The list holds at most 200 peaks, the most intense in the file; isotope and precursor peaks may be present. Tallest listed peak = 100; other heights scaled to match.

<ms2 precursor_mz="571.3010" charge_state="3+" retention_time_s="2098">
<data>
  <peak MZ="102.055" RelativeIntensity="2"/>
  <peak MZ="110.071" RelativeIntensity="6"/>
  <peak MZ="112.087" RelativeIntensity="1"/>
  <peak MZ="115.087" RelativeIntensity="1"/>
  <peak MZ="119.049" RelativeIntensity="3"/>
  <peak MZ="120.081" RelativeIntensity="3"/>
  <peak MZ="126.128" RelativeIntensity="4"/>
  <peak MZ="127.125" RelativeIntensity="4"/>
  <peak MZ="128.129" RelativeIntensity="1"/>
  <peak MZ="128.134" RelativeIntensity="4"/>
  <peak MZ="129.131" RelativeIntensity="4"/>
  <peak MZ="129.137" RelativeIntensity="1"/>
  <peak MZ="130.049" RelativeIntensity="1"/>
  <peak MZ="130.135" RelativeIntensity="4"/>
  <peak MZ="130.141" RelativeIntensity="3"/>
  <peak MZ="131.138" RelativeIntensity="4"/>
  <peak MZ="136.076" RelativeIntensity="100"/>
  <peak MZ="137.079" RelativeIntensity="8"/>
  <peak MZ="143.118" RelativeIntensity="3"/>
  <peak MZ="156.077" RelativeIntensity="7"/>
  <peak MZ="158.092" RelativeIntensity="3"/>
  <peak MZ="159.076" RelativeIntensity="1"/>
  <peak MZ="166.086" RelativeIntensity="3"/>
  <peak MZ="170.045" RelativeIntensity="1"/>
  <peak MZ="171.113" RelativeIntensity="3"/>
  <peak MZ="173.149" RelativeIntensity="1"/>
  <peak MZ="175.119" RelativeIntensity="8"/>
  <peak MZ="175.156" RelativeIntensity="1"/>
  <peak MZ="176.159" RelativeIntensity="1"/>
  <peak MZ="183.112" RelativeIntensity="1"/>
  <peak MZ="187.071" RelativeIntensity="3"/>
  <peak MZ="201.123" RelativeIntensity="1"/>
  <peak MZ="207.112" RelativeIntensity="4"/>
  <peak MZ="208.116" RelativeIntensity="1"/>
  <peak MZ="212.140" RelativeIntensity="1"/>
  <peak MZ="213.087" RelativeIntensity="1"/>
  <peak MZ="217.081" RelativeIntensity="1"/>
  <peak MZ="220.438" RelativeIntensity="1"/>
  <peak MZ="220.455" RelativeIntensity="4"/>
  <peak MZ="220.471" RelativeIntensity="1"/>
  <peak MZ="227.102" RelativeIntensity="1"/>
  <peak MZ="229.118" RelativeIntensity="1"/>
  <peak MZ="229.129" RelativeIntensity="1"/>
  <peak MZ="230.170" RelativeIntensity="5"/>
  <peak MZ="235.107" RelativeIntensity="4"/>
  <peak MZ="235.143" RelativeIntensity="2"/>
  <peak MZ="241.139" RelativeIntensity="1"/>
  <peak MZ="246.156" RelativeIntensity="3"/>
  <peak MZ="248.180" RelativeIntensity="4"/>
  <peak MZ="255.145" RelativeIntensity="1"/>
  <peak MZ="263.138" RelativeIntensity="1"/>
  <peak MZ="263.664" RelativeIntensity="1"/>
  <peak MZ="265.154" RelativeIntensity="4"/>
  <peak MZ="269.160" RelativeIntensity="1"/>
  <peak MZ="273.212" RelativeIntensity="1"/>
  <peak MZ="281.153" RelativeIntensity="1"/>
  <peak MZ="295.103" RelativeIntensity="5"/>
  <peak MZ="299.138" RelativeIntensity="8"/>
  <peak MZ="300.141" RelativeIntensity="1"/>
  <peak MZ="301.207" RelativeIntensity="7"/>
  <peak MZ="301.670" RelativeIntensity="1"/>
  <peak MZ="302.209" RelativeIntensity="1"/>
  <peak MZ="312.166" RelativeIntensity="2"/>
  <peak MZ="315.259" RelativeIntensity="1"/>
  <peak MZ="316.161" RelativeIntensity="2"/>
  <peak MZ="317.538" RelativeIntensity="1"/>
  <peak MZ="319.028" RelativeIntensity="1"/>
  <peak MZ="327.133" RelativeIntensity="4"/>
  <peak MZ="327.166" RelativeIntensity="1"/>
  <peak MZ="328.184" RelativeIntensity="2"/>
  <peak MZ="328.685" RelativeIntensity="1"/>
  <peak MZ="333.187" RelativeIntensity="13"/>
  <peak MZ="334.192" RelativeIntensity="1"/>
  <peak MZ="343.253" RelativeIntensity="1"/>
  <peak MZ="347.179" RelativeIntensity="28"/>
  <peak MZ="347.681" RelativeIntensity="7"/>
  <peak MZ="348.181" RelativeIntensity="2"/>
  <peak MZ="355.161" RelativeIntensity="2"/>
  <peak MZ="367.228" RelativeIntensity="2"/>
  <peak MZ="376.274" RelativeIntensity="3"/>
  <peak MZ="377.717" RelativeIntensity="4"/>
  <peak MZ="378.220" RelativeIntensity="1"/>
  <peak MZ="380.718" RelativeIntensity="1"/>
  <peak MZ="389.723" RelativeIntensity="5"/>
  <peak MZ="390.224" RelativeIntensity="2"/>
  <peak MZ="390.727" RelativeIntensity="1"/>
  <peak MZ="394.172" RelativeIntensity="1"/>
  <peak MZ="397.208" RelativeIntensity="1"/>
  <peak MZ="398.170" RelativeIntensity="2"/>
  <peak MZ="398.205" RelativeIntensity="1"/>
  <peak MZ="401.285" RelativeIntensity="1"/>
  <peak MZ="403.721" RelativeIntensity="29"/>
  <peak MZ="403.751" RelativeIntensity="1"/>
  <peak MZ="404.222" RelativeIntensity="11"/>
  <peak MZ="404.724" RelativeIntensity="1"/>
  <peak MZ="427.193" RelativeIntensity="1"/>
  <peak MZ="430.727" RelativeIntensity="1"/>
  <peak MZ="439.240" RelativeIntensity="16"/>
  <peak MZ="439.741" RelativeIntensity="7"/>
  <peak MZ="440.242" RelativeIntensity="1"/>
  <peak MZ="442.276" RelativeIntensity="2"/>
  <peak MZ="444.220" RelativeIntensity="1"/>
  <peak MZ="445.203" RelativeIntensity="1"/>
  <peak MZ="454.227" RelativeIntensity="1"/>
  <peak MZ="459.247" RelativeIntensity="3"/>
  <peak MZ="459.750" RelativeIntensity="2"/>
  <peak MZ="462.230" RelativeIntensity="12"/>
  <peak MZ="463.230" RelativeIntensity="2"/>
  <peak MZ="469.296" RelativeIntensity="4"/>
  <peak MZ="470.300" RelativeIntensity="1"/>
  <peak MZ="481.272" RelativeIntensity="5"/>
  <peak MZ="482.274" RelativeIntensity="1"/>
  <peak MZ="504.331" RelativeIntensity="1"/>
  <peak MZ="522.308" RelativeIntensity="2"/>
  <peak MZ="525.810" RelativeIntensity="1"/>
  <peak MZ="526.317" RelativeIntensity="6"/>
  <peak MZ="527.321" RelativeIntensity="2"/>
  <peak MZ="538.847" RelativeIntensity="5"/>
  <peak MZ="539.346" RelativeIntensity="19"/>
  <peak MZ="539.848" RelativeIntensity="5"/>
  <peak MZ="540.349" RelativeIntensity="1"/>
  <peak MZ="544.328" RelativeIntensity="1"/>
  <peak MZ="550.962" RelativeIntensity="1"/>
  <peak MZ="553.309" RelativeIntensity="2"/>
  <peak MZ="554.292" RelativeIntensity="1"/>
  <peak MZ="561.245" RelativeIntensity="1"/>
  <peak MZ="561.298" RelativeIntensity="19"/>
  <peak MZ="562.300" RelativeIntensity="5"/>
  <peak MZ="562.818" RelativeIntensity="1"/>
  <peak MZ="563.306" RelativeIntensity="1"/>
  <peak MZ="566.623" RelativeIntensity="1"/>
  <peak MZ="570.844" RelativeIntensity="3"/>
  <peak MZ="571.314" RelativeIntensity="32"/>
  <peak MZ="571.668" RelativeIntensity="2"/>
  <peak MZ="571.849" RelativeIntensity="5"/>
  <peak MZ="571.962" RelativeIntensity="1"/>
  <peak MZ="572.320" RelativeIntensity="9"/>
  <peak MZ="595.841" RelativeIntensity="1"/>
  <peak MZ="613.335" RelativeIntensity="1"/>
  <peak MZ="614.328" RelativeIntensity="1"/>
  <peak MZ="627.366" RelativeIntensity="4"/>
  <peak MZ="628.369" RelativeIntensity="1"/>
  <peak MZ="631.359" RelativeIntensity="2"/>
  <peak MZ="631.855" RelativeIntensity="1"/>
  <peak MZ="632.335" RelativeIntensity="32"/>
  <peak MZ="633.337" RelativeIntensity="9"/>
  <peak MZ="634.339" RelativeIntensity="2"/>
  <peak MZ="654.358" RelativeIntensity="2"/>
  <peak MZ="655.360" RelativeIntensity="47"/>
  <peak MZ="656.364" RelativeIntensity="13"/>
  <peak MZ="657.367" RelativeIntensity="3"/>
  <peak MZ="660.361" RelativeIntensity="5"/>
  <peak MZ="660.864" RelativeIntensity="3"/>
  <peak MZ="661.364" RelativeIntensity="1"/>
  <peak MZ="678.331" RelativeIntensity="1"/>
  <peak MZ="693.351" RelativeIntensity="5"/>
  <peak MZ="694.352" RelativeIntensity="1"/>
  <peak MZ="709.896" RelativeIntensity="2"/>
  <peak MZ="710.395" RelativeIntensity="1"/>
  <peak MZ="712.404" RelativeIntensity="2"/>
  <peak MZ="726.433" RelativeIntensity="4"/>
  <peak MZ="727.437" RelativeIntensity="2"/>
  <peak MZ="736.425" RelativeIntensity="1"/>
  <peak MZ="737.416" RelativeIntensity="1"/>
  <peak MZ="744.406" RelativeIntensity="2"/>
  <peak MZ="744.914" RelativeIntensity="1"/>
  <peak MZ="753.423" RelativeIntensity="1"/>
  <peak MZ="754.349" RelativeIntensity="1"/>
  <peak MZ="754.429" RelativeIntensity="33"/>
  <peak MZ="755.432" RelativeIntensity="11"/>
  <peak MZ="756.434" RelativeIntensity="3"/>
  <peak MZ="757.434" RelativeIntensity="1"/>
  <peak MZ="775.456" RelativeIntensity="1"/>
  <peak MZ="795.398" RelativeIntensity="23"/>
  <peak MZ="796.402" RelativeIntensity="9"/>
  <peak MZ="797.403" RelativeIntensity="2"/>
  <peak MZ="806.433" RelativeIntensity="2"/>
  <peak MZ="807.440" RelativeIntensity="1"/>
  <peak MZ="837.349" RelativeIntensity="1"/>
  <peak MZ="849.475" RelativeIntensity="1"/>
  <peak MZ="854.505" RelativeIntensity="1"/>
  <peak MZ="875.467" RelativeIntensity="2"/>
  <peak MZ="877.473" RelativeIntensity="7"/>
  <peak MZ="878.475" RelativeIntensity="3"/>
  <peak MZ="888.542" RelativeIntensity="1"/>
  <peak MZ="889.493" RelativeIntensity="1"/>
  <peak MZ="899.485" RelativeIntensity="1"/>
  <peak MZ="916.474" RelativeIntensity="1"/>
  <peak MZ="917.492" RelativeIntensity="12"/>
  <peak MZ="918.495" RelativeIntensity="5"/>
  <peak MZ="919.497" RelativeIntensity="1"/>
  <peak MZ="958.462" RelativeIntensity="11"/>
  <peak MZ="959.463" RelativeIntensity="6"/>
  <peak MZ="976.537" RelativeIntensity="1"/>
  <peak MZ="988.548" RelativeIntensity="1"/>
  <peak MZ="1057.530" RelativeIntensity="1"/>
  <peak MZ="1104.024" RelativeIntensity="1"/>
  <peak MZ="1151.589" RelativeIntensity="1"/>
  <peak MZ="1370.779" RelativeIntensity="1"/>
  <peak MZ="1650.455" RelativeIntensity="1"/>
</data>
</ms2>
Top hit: [+229.1629]-APAGEVYYAVESAR - 0.99
Modified residues: a TMT 6/10/11-plex tag on the N-terminus
Elemental formula: C74[13C]4H119N18[15N]O24
Calculated monoisotopic mass: 1710.8780 Da
Precursor mass error: +1.9 ppm
Source protein: NADH-quinone oxidoreductase subunit D (nuoD, A0ABX6NP24)
Location: 334-347
Precursor neutral mass: 1710.881 Da
Explained peaks: [(175.119, "y1 +R"), (246.156, "y2 +A"), (333.187, "y3 +S"), (462.230, "y4 +E"), (561.298, "y5 +V"), (281.153, "y5^2"), (632.335, "y6 +A"), (795.398, "y7 +Y"), (398.205, "y7^2"), (958.462, "y8 +Y"), (1057.530, "y9 +V"), (301.207, "b1 +[+229.1629]-A"), (469.296, "b3 +PA"), (526.317, "b4 +G"), (655.360, "b5 +E"), (754.429, "b6 +V"), (917.492, "b7 +Y"), (1151.589, "b9 +YA"), (158.092, "y1-NH3"), (229.129, "y2-NH3"), (316.161, "y3-NH3"), (444.220, "y4-H2O"), (445.203, "y4-NH3"), (614.328, "y6-H2O"), (736.425, "b6-H2O"), (899.485, "b7-H2O"), (273.212, "a1"), (627.366, "a5"), (726.433, "a6"), (889.493, "a7"), (143.118, "int(AV-CO)"), (159.076, "int(SA)"), (171.113, "int(AV)"), (187.071, "int(GE)"), (201.123, "int(EV-CO)"), (207.112, "int(YA-CO)"), (217.081, "int(ES)"), (229.118, "int(EV)"), (235.107, "int(YA)"), (235.143, "int(VY-CO)"), (263.138, "int(VY)"), (299.138, "int(YY-CO)"), (327.133, "int(YY)"), (355.161, "int(PAGE)"), (398.170, "int(YYA)"), (454.227, "int(PAGEV)"), (102.055, "immonium E"), (112.087, "immonium R-NH3"), (136.076, "immonium Y"), (230.170, "cleaved tag"), (126.128, "reporter"), (127.125, "reporter"), (128.129, "reporter"), (128.134, "reporter"), (129.131, "reporter"), (129.137, "reporter"), (130.135, "reporter"), (130.141, "reporter"), (131.138, "reporter"), (137.079, "immonium Y isotope"), (208.116, "int(YA-CO) isotope"), (300.141, "int(YY-CO) isotope"), (302.209, "b1 isotope"), (334.192, "y3 isotope"), (463.230, "y4 isotope"), (470.300, "b3 isotope"), (527.321, "b4 isotope"), (562.300, "y5 isotope"), (563.306, "y5 2nd isotope"), (628.369, "a5 isotope"), (633.337, "y6 isotope"), (634.339, "y6 2nd isotope"), (656.364, "b5 isotope"), (657.367, "b5 2nd isotope"), (727.437, "a6 isotope"), (755.432, "b6 isotope"), (756.434, "b6 2nd isotope"), (757.434, "b6 3rd isotope"), (796.402, "y7 isotope"), (797.403, "y7 2nd isotope"), (918.495, "b7 isotope"), (919.497, "b7 2nd isotope"), (959.463, "y8 isotope")]

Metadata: Species: Oceanidesulfovibrio marinus. Recorded for this sample: run type: fraction series; strain: CS1; material: cells. Peptides were produced with trypsin as the protease. The instrument was Q Exactive Plus, and the fragmentation method was HCD.